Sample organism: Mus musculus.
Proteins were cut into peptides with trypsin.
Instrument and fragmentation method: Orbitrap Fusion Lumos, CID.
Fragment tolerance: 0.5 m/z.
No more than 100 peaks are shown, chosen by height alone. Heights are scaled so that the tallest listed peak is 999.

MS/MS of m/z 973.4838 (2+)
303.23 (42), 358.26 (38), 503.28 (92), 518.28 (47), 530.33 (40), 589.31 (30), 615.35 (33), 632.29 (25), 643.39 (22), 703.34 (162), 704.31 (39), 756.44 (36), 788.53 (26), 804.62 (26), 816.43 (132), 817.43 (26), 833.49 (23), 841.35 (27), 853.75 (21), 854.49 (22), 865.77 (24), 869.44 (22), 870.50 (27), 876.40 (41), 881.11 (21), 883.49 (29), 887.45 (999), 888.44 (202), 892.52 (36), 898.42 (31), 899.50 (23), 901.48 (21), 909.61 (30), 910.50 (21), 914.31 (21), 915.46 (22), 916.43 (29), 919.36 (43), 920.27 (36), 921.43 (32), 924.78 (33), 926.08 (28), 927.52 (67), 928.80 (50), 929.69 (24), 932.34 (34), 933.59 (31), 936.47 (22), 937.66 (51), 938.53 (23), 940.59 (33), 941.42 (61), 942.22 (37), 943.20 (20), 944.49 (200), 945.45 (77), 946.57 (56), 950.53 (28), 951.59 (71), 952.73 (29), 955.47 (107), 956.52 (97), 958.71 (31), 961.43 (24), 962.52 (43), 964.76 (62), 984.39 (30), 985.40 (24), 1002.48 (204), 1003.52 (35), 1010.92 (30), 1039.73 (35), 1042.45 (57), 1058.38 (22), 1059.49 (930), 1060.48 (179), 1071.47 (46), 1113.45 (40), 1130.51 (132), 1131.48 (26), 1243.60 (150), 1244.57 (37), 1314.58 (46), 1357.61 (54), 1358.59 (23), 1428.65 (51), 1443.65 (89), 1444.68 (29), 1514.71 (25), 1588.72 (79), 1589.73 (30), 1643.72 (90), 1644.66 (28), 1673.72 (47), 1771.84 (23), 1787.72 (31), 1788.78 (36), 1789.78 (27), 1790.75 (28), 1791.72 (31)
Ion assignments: 303.23 [y2]; 503.28 [y4]; 632.29 [y5]; 887.45 [y8]; 1002.48 [y9]; 1357.61 [y12]; 1428.65 [y13]; 1588.72 [y14]; 358.26 [b1]; 518.28 [b2]; 589.31 [b3]; 944.49 [b6]; 1059.49 [b7]; 1314.58 [b10]; 1443.65 [b11]; 1514.71 [b12]; 1643.72 [b13]; 1771.84 [b14]; 615.35 [y5-NH3]; 869.44 [y8-H2O]; 870.50 [y8-NH3]; 984.39 [y9-H2O]; 927.52 [b6-NH3]; 1042.45 [b7-NH3]; 916.43 [a6]; 703.34 [y6 or b4]; 816.43 [b5 or y7]; 1130.51 [y10 or b8]; 1243.60 [y11 or b9]; 888.44 [y8 13C]; 945.45 [b6 13C]; 1003.52 [y9 13C]; 1060.48 [b7 13C]; 1358.59 [y12 13C]; 1444.68 [b11 13C]; 1589.73 [y14 13C]; 1644.66 [b13 13C]
Candidate peptides:
- [TMT6plex]-QC[Carbamidomethyl]ANLQN[Deamidated]AIAEAEQR	95%
PTMs: a TMT 6/10/11-plex tag on the N-terminus, carbamidomethylation on C2 and deamidation on N7 | Source protein: Keratin, type II cytoskeletal 5 (Krt5, Q922U2) | Organism: Mus musculus